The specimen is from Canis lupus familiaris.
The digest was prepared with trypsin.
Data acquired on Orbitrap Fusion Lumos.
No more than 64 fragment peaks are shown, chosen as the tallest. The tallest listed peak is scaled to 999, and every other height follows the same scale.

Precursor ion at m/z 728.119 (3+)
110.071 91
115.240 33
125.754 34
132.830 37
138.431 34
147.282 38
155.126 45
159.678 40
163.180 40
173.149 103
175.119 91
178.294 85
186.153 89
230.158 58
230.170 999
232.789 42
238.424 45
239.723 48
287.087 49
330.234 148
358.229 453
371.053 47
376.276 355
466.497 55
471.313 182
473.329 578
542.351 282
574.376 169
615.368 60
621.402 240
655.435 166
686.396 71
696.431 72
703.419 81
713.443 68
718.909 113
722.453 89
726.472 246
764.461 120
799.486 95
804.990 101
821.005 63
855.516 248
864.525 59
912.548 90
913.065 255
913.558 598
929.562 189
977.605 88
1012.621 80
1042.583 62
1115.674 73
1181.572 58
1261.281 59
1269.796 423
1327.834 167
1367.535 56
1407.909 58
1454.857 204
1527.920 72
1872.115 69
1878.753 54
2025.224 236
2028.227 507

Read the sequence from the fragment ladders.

From precursor m/z 728.119 and charge 3+, the neutral mass comes to 2181.335 Da.

The y ladder begins at 19.018 (water plus a proton) and is read from the C-terminus:
y1 376.276: +357.258 = K(+229.16)
y2 473.329: +97.053 = P
y3 574.376: +101.047 = T
y4 703.419: +129.043 = E
y6 913.558: +210.139 = a gap that fits L/I + P (order open)
y8 1327.834: +414.276 = a gap that fits G + K(+229.16) (order open)
y10 1527.920: +200.086 = a gap that fits A + E (order open)
From the last y ion to the intact peptide (MH+): 654.42 = a gap, not read here

b-ion ladder, read starting at the N-terminus, from a single proton (1.007):
b1 358.229: +357.222 = Q with the terminal +229.16
b2 471.313: +113.084 = L/I
b3 542.351: +71.038 = A
b4 655.435: +113.084 = L/I
b5 726.472: +71.037 = A
b6 855.516: +129.044 = E
b8 1269.796: +414.280 = a gap that fits G + K(+229.16) (order open)

These singly charged ions give only part of the sequence: (tmt)-QLALAE[414.280][210.139]ETPK(tmt). I and L are not distinguished.

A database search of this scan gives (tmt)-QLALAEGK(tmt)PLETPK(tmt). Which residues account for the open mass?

414.280 Da is GK(tmt), whose residues add up to 414.279.
210.139 Da is PL, whose residues add up to 210.137.
Calculated mass 2181.334 Da; observed 2181.335 Da.

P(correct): 99%
Matched peaks:
y1	376.276
y2	473.329
y3	574.376
y4	703.419
y6	913.558
y8	1327.834
y10	1527.920
y10++	764.461
y11++	821.005
y13++	913.065
b1	358.229
b2	471.313
b3	542.351
b4	655.435
b5	726.472
b6	855.516
b8	1269.796
b11++	804.990
y4-NH3	686.396
a1	330.234
AEGK(tmt) internal	615.368
tag ion	230.170